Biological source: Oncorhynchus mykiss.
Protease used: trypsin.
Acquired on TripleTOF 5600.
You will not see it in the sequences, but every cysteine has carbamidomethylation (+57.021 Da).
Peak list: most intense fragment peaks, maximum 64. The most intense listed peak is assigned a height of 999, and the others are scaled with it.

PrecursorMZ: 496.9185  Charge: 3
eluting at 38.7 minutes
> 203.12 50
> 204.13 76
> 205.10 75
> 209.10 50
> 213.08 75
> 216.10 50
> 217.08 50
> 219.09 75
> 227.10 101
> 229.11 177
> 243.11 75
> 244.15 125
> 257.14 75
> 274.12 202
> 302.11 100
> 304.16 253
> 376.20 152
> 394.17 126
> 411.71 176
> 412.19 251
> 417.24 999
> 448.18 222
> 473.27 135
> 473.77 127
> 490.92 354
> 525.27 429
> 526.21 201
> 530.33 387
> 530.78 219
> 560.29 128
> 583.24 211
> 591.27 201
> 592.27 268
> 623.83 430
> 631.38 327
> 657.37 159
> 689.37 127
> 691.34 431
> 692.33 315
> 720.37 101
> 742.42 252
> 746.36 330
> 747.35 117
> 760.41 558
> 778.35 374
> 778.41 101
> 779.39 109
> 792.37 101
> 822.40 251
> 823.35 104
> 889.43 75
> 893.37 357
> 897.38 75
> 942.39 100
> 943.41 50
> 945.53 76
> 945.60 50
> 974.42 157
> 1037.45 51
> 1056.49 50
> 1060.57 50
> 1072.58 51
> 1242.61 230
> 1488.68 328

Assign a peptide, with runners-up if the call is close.
1. QNWDGKETIIER [very strong]

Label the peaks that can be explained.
[(243.11, "b2"), (304.16, "y2"), (417.24, "y3"), (473.27, "y8²⁺"), (490.92, "precursor-H2O³⁺"), (526.21, "b4-H2O"), (530.33, "y4"), (530.78, "y9²⁺"), (623.83, "y10²⁺"), (631.38, "y5"), (742.42, "y6-H2O"), (760.41, "y6"), (942.39, "b8-NH3"), (945.53, "y8"), (1060.57, "y9")]

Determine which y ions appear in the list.
y2, y3, y4, y5, y6, y8, y9 and y10.

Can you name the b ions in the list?
b2.

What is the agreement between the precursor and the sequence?
With a calculated m/z of 496.9196, the error comes to -2.1 ppm.